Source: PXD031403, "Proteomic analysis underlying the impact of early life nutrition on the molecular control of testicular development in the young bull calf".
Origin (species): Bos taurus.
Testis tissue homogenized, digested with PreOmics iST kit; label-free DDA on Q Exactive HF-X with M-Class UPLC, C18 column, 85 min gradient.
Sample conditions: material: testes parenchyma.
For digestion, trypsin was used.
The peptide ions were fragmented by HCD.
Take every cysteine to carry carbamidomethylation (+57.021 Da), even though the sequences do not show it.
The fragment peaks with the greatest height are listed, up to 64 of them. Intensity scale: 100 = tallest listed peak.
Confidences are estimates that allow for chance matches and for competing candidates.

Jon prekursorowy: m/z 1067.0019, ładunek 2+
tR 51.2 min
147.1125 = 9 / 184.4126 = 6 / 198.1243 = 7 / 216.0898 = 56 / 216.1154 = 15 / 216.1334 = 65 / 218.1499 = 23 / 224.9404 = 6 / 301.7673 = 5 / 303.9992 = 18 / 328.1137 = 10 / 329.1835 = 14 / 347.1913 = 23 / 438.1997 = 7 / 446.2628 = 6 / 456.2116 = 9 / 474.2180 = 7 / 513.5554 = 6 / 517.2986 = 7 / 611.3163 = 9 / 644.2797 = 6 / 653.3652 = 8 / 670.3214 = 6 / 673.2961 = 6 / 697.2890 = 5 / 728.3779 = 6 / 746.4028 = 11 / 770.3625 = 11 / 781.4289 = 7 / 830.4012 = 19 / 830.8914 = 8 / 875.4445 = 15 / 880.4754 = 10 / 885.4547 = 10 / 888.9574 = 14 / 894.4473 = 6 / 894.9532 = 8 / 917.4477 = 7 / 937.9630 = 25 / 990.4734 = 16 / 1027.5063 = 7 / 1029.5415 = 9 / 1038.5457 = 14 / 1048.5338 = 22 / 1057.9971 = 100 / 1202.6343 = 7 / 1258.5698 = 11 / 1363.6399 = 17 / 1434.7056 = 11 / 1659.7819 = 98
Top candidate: EESKPQ(deam)ACLVDETQAVEAK (0.35)
Precursor neutral mass: 2131.989 Da
Marked peaks: y1 +K (147.1125); y2 +A (218.1499); y3 +E (347.1913); y4 +V (446.2628); y5 +A (517.2986); y7 +TQ (746.4028); y8 +E (875.4445); y9 +D (990.4734); y11 +LV (1202.6343); y15 (1659.7819); y15++ (830.4012); y16++ +K (894.4473); y17++ +S (937.9630); b4 (474.2180); b11 (1258.5698); y3-H2O (329.1835); y16-H2O++ (885.4547); b3-H2O (328.1137); b4-H2O (456.2116); p-H2O++ (1057.9971); int. SK-H2O (198.1243); int. SK (216.1334); int. PQ(deam)ACLV (670.3214); y16++ M+1 (894.9532)